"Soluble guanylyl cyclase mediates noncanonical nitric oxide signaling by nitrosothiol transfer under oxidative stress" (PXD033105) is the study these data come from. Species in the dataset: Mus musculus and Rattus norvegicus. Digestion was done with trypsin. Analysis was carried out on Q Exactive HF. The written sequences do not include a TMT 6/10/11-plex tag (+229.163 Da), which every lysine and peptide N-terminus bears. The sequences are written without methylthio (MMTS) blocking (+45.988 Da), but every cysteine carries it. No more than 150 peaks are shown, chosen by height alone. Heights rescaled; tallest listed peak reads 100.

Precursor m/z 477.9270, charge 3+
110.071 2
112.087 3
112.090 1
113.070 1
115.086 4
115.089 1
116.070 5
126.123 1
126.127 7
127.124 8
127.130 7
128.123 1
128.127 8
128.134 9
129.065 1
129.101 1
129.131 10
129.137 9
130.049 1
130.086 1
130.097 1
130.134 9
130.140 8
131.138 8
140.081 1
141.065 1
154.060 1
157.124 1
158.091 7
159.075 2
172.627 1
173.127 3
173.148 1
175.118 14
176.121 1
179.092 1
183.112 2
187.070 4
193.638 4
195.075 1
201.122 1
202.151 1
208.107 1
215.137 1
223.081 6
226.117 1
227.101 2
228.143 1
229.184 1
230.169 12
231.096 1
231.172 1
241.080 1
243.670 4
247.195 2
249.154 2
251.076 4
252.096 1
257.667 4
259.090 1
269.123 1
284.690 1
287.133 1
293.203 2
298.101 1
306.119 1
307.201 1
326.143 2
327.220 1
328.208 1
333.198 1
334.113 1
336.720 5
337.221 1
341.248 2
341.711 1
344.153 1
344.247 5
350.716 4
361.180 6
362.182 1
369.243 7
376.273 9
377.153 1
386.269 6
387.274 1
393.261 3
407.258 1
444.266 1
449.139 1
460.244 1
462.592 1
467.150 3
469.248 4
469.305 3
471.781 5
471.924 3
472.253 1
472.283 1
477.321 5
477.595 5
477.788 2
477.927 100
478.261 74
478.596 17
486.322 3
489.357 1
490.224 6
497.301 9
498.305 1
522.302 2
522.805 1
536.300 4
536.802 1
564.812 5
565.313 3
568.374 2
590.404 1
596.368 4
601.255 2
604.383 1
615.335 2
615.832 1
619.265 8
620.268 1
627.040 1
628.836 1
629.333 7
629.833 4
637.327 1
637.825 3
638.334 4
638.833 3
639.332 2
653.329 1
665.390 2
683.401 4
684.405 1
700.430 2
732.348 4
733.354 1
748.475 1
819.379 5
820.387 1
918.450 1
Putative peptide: RQVSIEEGER
Est. probability: 99%
Molecular formula: C56[13C]4H103N18[15N]O21
Theoretical neutral mass: 1430.7680 Da
Bonds covered: 9 of 9
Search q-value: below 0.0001
Labelled peaks: 112.087 [imm(R-NH3)], 126.123 [reporter], 126.127 [reporter], 127.124 [reporter], 127.130 [reporter], 128.123 [reporter], 128.127 [reporter], 128.134 [reporter], 129.131 [reporter], 129.137 [reporter], 130.134 [reporter], 130.140 [reporter], 131.138 [reporter], 158.091 [y1-NH3], 159.075 [int. EG-CO], 173.127 [int. SI-CO], 175.118 [y1], 176.121 [y1 iso1], 183.112 [int. SI-H2O], 187.070 [int. EG], 193.638 [b1++], 201.122 [int. SI], 230.169 [tag ion], 231.096 [int. EE-CO], 231.172 [tag ion iso1], 241.080 [int. EE-H2O], 249.154 [b2-NH3++], 257.667 [b2++], 259.090 [int. EE], 287.133 [y2-NH3], 307.201 [b3++], 341.711 [b4-H2O++], 344.153 [y3-NH3], 350.716 [b4++], 361.180 [y3], 362.182 [y3 iso1], 386.269 [b1], 387.274 [b1 iso1], 407.258 [b5++], 471.781 [b6++], 471.924 [prec-H2O+++], 472.283 [b6++ iso1], 477.927 [prec+++], 478.261 [prec+++ iso1], 478.596 [prec+++ iso2], 490.224 [y4], 497.301 [b2-NH3], 498.305 [b2-NH3 iso1], 536.300 [b7++], 536.802 [b7++ iso1], 564.812 [b8++], 565.313 [b8++ iso1], 596.368 [b3-NH3], 601.255 [y5-H2O], 619.265 [y5], 620.268 [y5 iso1], 629.333 [b9++], 629.833 [b9++ iso1], 683.401 [b4-NH3], 684.405 [b4-NH3 iso1], 700.430 [b4], 732.348 [y6], 733.354 [y6 iso1], 819.379 [y7], 820.387 [y7 iso1], 918.450 [y8]